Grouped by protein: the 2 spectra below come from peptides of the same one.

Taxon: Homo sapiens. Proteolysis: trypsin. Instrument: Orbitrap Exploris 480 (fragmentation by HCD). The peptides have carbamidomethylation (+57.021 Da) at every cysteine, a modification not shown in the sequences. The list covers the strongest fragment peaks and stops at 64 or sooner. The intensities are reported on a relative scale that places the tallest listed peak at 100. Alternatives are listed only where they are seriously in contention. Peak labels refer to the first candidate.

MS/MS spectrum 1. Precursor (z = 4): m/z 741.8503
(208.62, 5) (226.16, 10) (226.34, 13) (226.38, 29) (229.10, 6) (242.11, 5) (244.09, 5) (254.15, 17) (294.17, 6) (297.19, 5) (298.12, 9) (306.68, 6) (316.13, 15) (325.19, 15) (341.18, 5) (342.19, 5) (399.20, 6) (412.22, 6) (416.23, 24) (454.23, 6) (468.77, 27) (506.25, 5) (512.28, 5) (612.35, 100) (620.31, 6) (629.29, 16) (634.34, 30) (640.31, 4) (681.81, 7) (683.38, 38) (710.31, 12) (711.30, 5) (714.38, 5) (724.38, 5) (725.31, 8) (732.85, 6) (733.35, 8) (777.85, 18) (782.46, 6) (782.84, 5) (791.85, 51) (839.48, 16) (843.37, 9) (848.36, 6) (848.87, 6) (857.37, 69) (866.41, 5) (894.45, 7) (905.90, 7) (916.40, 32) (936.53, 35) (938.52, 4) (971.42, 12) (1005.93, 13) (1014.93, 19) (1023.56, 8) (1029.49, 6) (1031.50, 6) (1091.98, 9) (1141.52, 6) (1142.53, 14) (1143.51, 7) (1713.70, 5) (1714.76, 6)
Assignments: 612.35 (y6) | 857.37 (b15++) | 791.85 (b14++) | 683.38 (y7) | 936.53 (y10) | 468.77 (y10++) | 416.23 (y4) | 1014.93 (b18++) | 254.15 (internal-PGV) | 839.48 (y9) | 316.13 (internal-PMS) | 325.19 (internal-PGVA) | 1005.93 (b18-H2O++) | 710.31 (b13++) | 971.42 (b17++) | 298.12 (internal-PMS-H2O) | 1091.98 (b20++) | 1023.56 (y11) | 894.45 (b8) | 681.81 (b12++) | 905.90 (b16++) | 782.46 (y8) | 1031.50 (b9) | 848.36 (b15-H2O++) | 294.17 (b2) | 306.68 (y6++) | 399.20 (y4-NH3) | 1141.52 (b21++) | 342.19 (y7++) | 242.11 (internal-SPG) | 506.25 (b4) | 512.28 (y11++) | 341.18 (internal-SPGV) | 208.62 (y4++) | 782.84 (b14-H2O++)
Suggested sequence: HRPDSSTLHTDDGYMPMSPGVAPVPSGR
Est. probability: 0.99
Next best: n/a

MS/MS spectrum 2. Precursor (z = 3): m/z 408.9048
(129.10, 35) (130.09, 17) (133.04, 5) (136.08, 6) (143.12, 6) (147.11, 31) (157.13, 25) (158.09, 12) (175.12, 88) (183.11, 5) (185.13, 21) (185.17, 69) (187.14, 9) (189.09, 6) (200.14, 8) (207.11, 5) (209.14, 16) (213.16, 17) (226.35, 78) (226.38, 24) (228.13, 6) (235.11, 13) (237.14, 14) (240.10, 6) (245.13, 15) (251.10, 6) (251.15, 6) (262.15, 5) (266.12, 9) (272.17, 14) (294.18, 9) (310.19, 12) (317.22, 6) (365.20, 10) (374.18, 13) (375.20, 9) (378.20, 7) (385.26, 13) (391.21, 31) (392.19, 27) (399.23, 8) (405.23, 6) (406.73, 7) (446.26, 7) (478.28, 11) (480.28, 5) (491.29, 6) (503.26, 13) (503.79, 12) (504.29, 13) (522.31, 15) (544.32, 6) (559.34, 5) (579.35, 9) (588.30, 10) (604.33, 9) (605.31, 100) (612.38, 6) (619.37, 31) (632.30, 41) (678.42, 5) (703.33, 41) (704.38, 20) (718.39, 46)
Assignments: 175.12 (y1) | 619.37 (y5) | 522.31 (y4) | 272.17 (y2) | 385.26 (y3) | 310.19 (y5++) | 158.09 (y1-NH3) | 478.28 (b4) | 365.20 (b3) | 266.12 (b2) | 544.32 (y9++) | 480.28 (y8++)
Suggested sequence: HQVLQPHLPR
Est. probability: 0.99
Next best: n/a

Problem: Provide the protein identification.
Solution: Insulin receptor substrate 1 (IRS1, P35568).

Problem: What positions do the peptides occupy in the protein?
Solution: HRPDSSTLHTDDGYMPMSPGVAPVPSGR (599-626), HQVLQPHLPR (834-843).

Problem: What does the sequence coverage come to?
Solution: 3% of the protein: 38 of 1242 residues.